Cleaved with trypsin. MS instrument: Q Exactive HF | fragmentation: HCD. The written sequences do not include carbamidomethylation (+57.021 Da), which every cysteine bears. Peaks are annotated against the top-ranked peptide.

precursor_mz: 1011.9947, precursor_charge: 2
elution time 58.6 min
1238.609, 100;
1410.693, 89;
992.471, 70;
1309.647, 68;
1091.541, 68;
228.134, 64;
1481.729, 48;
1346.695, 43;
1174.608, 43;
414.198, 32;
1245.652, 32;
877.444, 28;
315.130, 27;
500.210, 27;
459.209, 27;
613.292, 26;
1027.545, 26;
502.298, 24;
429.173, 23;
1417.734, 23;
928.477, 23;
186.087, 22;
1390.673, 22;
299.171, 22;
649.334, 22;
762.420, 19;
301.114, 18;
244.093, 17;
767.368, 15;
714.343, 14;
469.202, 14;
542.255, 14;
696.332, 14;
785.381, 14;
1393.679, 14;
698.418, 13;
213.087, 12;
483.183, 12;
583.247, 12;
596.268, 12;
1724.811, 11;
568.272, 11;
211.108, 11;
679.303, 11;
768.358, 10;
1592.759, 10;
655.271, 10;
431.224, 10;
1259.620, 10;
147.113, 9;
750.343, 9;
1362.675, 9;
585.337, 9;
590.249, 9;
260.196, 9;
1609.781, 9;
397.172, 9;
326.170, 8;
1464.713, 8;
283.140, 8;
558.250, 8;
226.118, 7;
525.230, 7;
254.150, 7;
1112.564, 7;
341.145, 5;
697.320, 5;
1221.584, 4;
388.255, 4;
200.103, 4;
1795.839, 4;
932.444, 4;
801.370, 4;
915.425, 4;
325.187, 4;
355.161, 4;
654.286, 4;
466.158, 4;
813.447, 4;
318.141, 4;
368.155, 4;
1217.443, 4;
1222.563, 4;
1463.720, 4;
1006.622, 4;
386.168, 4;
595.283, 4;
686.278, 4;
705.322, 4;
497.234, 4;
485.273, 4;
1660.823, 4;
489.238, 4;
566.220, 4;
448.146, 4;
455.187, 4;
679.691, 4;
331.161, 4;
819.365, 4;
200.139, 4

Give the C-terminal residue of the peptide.
Lysine (K).

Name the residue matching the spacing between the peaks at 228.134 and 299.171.
Subtraction gives 71.037, which matches the residue mass of alanine (A) (71.037).

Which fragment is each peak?
y1 at 147.113 | y2 at 260.196 | y3 at 388.255 | y4 at 502.298 | y5 at 649.334 | y6 at 762.420 | y7 at 877.444 | y8 at 992.471 | y9 at 1091.541 | y10 at 1238.609 | y11 at 1309.647 | y12 at 1410.693 | y13 at 1481.729 | y14 at 1609.781 | y15 at 1724.811 | y16 at 1795.839 | b2 at 228.134 | b3 at 299.171 | b4 at 414.198 | b5 at 542.255 | b6 at 613.292 | b7 at 714.343 | b8 at 785.381 | b9 at 932.444 | y4-NH3 at 485.273 | y5-CH4SO at 585.337 | y6-CH4SO at 698.418 | y7-CH4SO at 813.447 | y8-CH4SO at 928.477 | y9-CH4SO at 1027.545 | y10-CH4SO at 1174.608 | y10-NH3 at 1221.584 | y11-CH4SO at 1245.652 | y12-CH4SO at 1346.695 | y13-CH4SO at 1417.734 | y13-H2O at 1463.720 | y13-NH3 at 1464.713 | y14-NH3 at 1592.759 | y15-CH4SO at 1660.823 | b2-NH3 at 211.108 | b4-NH3 at 397.172 | b5-NH3 at 525.230 | b6-H2O at 595.283 | b6-NH3 at 596.268 | b7-H2O at 696.332 | b7-NH3 at 697.320 | b8-H2O at 767.368 | b8-NH3 at 768.358 | b9-NH3 at 915.425 | a2 at 200.139 | NA internal at 186.087 | QA internal at 200.103 | DQ internal at 244.093 | NAD internal at 301.114 | ADQ internal at 315.130 | ADQA internal at 386.168 | NADQ internal at 429.173

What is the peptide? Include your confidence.
INADQATAFVDDLM[+15.9949]NQIK
Confidence in the match: high

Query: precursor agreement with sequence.
Expected m/z 1011.9937; deviation +1.0 ppm.

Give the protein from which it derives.
Slr0058 protein (slr0058, Q55149), residues 73 to 90.

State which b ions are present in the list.
b2, b3, b4, b5, b6, b7, b8 and b9.

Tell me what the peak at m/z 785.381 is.
The peak at m/z 785.381 is assigned to b8, which represents the first 8 residues (INADQATA), charge 1+.